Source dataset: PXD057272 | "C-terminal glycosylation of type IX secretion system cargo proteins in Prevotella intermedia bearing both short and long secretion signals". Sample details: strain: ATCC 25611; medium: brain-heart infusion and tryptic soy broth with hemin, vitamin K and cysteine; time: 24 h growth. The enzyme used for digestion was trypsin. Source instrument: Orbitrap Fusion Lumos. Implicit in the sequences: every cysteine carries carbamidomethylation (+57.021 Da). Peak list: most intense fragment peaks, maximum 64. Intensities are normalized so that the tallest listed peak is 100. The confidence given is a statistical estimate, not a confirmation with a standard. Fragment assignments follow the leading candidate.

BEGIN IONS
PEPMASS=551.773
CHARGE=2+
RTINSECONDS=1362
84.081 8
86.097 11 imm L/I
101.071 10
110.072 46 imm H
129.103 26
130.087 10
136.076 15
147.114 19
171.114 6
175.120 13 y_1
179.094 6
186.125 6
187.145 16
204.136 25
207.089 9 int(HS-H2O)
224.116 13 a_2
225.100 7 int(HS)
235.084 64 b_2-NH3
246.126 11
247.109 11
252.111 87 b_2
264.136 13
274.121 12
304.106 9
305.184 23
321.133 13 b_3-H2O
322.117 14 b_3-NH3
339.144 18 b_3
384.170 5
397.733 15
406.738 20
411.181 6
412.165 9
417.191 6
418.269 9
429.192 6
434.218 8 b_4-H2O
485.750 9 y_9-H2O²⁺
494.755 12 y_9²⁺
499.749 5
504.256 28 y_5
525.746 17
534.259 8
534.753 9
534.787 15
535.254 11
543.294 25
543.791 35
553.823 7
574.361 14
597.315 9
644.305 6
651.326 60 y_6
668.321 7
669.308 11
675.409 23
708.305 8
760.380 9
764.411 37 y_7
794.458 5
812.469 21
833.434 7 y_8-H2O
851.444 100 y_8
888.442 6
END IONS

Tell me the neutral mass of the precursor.
1101.531 Da, calculated as (m/z − 1.00728) × 2.

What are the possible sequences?
#1 NHSIFGGNTR	0.99
Likely also present: QYHTGVLTGK [z=2] - y_1 147.11, y_2 204.14, y_3 305.18, y_4 418.27, b_3 429.19, y_6 574.36, y_7 675.41, y_8 812.47